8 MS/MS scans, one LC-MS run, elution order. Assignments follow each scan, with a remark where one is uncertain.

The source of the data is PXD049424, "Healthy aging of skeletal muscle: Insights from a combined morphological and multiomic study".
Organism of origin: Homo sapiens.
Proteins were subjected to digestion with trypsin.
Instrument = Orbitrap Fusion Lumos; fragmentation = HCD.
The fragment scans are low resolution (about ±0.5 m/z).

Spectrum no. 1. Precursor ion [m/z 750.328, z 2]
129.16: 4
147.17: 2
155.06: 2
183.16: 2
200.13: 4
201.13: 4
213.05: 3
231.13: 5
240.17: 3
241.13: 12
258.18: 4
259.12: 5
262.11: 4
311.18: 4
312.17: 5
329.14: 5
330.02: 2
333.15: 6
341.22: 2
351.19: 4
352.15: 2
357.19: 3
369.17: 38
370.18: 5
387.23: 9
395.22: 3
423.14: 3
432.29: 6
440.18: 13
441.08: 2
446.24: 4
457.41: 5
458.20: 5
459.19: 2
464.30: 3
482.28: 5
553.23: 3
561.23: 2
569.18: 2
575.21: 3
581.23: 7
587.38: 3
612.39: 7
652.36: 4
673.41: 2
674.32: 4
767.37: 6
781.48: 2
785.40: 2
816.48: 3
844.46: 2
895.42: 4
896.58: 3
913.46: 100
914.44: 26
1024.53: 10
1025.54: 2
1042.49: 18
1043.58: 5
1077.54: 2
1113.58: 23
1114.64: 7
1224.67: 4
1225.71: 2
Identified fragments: 147.17 is y1, 262.11 is y2, 333.15 is y3, 432.29 is y4, 561.23 is y5, 816.48 is y8, 913.46 is y9, 457.41 is y9^2+, 1042.49 is y10, 1113.58 is y11, 259.12 is b2, 387.23 is b3, 458.20 is b4, 587.38 is b5, 129.16 is y1-H2O, 895.42 is y9-H2O, 1024.53 is y10-H2O, 1224.67 is y12-NH3, 241.13 is b2-H2O, 369.17 is b3-H2O, 440.18 is b4-H2O, 569.18 is b5-H2O, 231.13 is a2, 441.08 is b4-H2O M+1, 459.19 is b4 M+1, 896.58 is y9-H2O M+1, 914.44 is y9 M+1, 1043.58 is y10 M+1, 1114.64 is y11 M+1, 1225.71 is y12-NH3 M+1
Putative peptide: EEQAEPD[-18.0106]GTEVADK [0.50]; else EEQAEPDGT[-18.0106]EVADK [0.35]
The site of the modification is ambiguous.

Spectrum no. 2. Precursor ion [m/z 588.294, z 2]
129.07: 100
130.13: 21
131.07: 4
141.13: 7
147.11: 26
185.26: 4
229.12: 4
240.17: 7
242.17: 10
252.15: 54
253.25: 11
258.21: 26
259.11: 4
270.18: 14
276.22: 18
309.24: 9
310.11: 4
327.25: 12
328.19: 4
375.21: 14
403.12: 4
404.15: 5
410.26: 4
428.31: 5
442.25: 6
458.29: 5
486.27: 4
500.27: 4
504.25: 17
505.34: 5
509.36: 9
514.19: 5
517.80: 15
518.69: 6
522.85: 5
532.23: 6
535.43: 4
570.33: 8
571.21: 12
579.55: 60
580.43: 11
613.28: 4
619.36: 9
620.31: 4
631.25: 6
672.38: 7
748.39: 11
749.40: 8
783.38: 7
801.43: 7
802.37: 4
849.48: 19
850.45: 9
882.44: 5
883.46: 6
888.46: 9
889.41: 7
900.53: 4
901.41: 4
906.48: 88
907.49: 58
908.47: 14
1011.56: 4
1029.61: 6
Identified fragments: 147.11 is y1, 276.22 is y2, 375.21 is y3, 504.25 is y4, 619.36 is y5, 748.39 is y6, 849.48 is y7, 906.48 is y8, 517.80 is y9^2+, 270.18 is b2, 327.25 is b3, 428.31 is b4, 672.38 is b6, 801.43 is b7, 900.53 is b8, 1029.61 is b9, 129.07 is y1-H2O, 258.21 is y2-H2O, 486.27 is y4-H2O, 888.46 is y8-H2O, 252.15 is b2-H2O, 309.24 is b3-H2O, 410.26 is b4-H2O, 783.38 is b7-H2O, 882.44 is b8-H2O, 883.46 is b8-NH3, 1011.56 is b9-H2O, 242.17 is a2, 579.55 is parent-H2O^2+, 505.34 is y4 M+1, 620.31 is y5 M+1, 802.37 is b7 M+1, 850.45 is y7 M+1, 907.49 is y8 M+1
Putative peptide: [+27.9949]-LKGTEDEVEK [0.85]
Formula: C49H82N12O21
Cleavages seen: 9 of 9

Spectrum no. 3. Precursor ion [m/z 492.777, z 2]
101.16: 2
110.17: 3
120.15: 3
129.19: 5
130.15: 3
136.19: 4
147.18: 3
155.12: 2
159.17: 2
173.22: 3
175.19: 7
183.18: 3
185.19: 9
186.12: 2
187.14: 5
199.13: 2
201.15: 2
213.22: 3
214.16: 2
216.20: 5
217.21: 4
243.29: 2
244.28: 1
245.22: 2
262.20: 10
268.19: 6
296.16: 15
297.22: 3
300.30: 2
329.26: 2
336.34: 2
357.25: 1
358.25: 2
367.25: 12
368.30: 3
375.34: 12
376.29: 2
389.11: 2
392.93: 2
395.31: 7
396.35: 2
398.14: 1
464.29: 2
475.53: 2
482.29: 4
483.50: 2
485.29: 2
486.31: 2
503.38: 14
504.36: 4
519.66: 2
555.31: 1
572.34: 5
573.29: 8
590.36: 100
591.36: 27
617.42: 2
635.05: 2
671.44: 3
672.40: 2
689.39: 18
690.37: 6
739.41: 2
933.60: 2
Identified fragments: 175.19 is y1, 262.20 is y2, 375.34 is y3, 503.38 is y4, 590.36 is y5, 689.39 is y6, 183.18 is b2, 296.16 is b3, 395.31 is b4, 482.29 is b5, 245.22 is y2-NH3, 358.25 is y3-NH3, 485.29 is y4-H2O, 486.31 is y4-NH3, 572.34 is y5-H2O, 573.29 is y5-NH3, 671.44 is y6-H2O, 464.29 is b5-H2O, 268.19 is a3, 367.25 is a4, 376.29 is y3 M+1, 396.35 is b4 M+1, 504.36 is y4 M+1, 591.36 is y5 M+1, 690.37 is y6 M+1
Putative peptide: E[-18.0106]ALVSQLSR [0.35]

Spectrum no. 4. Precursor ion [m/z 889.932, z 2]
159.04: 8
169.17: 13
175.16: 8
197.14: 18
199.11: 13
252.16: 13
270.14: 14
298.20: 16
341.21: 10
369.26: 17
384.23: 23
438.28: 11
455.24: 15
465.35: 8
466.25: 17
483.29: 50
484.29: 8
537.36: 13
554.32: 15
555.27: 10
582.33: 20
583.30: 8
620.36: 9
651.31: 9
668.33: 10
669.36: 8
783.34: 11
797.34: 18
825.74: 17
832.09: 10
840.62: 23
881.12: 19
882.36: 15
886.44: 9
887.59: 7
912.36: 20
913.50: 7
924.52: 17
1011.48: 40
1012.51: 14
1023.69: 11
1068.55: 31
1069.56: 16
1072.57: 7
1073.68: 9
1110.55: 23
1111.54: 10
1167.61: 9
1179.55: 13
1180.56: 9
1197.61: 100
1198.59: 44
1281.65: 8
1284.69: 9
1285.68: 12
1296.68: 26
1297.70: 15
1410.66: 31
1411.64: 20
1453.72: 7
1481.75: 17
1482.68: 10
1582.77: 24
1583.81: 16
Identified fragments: 175.16 is y1, 797.34 is y4, 912.36 is y5, 1011.48 is y6, 1110.55 is y7, 1197.61 is y8, 1296.68 is y9, 1410.66 is y10, 1481.75 is y11, 1582.77 is y12, 840.62 is y13^2+, 197.14 is b2, 298.20 is b3, 369.26 is b4, 483.29 is b5, 582.33 is b6, 1179.55 is y8-H2O, 465.35 is b5-H2O, 466.25 is b5-NH3, 651.31 is b7-H2O, 169.17 is a2, 270.14 is a3, 341.21 is a4, 455.24 is a5, 554.32 is a6, 881.12 is parent-H2O^2+, 484.29 is b5 M+1, 913.50 is y5 M+1, 1012.51 is y6 M+1, 1111.54 is y7 M+1, 1198.59 is y8 M+1, 1297.70 is y9 M+1, 1411.64 is y10 M+1, 1482.68 is y11 M+1, 1583.81 is y12 M+1
Putative peptide: VPTANVSVVDLTC[+305.0682]R [0.90]
Formula: C72H123N21O27S2
Cleavages seen: 11 of 13

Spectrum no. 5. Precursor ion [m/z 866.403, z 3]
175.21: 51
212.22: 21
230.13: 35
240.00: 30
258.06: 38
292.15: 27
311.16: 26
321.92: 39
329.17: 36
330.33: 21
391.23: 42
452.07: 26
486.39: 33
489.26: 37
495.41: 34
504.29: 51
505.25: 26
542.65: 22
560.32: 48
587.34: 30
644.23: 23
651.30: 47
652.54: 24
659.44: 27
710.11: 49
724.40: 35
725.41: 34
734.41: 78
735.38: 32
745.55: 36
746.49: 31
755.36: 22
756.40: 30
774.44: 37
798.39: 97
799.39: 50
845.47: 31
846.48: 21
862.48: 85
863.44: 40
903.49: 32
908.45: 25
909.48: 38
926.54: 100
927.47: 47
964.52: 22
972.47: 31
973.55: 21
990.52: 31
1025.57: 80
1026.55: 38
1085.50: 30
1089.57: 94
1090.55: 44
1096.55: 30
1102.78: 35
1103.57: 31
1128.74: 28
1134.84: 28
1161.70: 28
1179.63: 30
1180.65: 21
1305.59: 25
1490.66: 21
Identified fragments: 175.21 is y1, 391.23 is y3, 504.29 is y4, 651.30 is y5, 798.39 is y6, 927.47 is y7, 1090.55 is y8, 1134.84 is y19^2+, 258.06 is b2, 329.17 is b3, 311.16 is b3-H2O, 755.36 is b7-H2O, 903.49 is b8-NH3, 990.52 is b9-NH3, 1305.59 is b12-NH3, 230.13 is a2, 1161.70 is y20-H2O^2+ or y9, 799.39 is y6 M+1
Putative peptide: QEAPPHIFSISDNAYQ[+0.9840]FM[+15.9949]LTDR [0.35]; else QEAPPHIFSISDN[+0.9840]AYQFM[+15.9949]LTDR [0.30]; else QEAPPHIFSISDNAYQFM[+15.9949]LTDR via the M+1 peak [0.20]

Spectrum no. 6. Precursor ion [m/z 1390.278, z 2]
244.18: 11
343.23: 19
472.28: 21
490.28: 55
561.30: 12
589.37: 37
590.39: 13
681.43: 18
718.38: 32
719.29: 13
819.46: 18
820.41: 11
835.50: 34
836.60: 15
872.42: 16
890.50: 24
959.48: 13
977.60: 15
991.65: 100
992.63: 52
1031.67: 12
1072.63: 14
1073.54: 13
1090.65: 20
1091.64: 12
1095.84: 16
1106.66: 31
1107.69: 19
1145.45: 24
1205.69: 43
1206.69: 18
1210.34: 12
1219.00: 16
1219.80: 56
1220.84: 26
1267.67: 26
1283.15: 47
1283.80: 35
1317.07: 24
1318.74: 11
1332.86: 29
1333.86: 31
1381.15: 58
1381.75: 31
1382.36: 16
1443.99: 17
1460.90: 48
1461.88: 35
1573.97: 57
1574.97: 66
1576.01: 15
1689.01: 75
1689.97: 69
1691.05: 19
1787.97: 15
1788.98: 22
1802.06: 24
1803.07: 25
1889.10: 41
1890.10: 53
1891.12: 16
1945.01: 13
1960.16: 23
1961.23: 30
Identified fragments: 681.43 is y6, 835.50 is y8, 991.65 is y9, 1106.66 is y10, 1219.80 is y11, 1332.86 is y12, 1460.90 is y13, 1573.97 is y14, 1689.01 is y15, 1802.06 is y16, 1889.10 is y17, 1960.16 is y18, 1095.84 is y20^2+, 1145.45 is y21^2+, 1219.00 is y22^2+, 1283.15 is y23^2+, 343.23 is b3, 490.28 is b4, 589.37 is b5, 718.38 is b6, 819.46 is b7, 890.50 is b8, 977.60 is b9, 1090.65 is b10, 1205.69 is b11, 1318.74 is b12, 1787.97 is b16, 472.28 is b4-H2O, 872.42 is b8-H2O, 959.48 is b9-H2O, 1072.63 is b10-H2O, 561.30 is a5, 1381.15 is parent-H2O^2+, 1381.75 is parent-NH3^2+, 590.39 is b5 M+1, 719.29 is b6 M+1, 820.41 is b7 M+1, 836.60 is y8 M+1, 992.63 is y9 M+1, 1091.64 is b10 M+1, 1107.69 is y10 M+1, 1206.69 is b11 M+1, 1220.84 is y11 M+1, 1461.88 is y13 M+1, 1574.97 is y14 M+1, 1689.97 is y15 M+1, 1803.07 is y16 M+1, 1890.10 is y17 M+1, 1961.23 is y18 M+1
Putative peptide: VDKFVETASIDIQIIDRPGPPQIVK via the M+1 peak [0.85]; else VDKFVETASIDIQ[+0.9840]IIDRPGPPQIVK [0.10]
A deamidated peptide is hard to tell from a heavier isotope of the unmodified one.
Formula: C126H208N32O38
Cleavages seen: 17 of 24

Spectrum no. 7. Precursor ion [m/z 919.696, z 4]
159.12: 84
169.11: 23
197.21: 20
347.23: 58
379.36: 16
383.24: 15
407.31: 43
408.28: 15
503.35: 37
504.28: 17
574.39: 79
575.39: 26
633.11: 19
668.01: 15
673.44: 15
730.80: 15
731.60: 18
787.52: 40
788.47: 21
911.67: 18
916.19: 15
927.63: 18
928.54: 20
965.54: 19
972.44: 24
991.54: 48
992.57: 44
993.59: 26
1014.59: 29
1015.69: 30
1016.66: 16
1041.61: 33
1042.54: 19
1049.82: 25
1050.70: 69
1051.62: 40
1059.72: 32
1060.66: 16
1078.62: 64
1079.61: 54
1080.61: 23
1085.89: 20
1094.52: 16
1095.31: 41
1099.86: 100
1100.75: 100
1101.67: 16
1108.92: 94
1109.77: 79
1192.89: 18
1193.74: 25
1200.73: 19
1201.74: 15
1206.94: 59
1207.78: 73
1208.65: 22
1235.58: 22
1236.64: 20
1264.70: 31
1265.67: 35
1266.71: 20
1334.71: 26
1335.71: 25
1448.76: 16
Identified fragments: 347.23 is y3, 503.35 is y5, 574.39 is y6, 673.44 is y7, 787.52 is y8, 991.54 is y10, 1078.62 is y11, 1264.70 is y12, 633.11 is y12^2+, 407.31 is b4, 1235.58 is b11, 1334.71 is b12, 668.01 is b12^2+, 972.44 is b18^2+, 1015.69 is b19^2+, 1108.92 is b21^2+, 1206.94 is b23^2+, 916.19 is y18-H2O^2+, 159.12 is immonium W, 408.28 is b4 M+1, 575.39 is y6 M+1, 788.47 is y8 M+1, 1079.61 is y11 M+1, 1236.64 is b11 M+1, 1335.71 is b12 M+1
Putative peptide: LGVHPLSC[+47.9847]HGWVLGEHGDSSVPVWSGM[+15.9949]NVAGVSLK [0.80]

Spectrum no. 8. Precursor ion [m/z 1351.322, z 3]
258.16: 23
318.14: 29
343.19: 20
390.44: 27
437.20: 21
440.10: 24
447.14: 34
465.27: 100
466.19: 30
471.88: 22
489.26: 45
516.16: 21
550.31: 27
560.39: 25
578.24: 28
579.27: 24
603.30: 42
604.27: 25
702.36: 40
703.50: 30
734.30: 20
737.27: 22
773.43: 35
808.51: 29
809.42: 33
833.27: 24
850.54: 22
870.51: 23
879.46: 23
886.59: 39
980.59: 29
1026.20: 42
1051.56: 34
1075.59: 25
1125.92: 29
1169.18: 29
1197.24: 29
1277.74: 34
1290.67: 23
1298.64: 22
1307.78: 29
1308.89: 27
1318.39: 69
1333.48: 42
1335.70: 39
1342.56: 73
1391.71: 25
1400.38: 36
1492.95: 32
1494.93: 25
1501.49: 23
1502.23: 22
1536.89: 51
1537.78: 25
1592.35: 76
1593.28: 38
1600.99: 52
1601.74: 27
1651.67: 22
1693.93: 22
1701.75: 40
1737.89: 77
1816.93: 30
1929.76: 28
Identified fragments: 489.26 is y4, 703.50 is y6, 850.54 is y7, 1307.78 is y11, 1492.95 is y13, 1026.20 is y18^2+, 1075.59 is y19^2+, 1335.70 is y24^2+, 1400.38 is y25^2+, 1501.49 is y27^2+, 1536.89 is y28^2+, 1737.89 is y32^2+, 465.27 is b4, 578.24 is b5, 980.59 is b9, 1051.56 is b10, 258.16 is y2-NH3, 1290.67 is y11-NH3, 318.14 is b3-H2O, 560.39 is b5-H2O, 734.30 is b7-H2O, 437.20 is a4, 550.31 is a5, 1601.74 is b30^2+ or y29^2+, 466.19 is b4 M+1, 1308.89 is y11 M+1
Putative peptide: STFEISSVQ[+0.9840]ASDEGNYSVVVENSEGKQEAEFTLTIQK [0.55]; else STFEISSVQASDEGNYSVVVENSEGKQEAEFTLTIQK via the M+1 peak [0.25]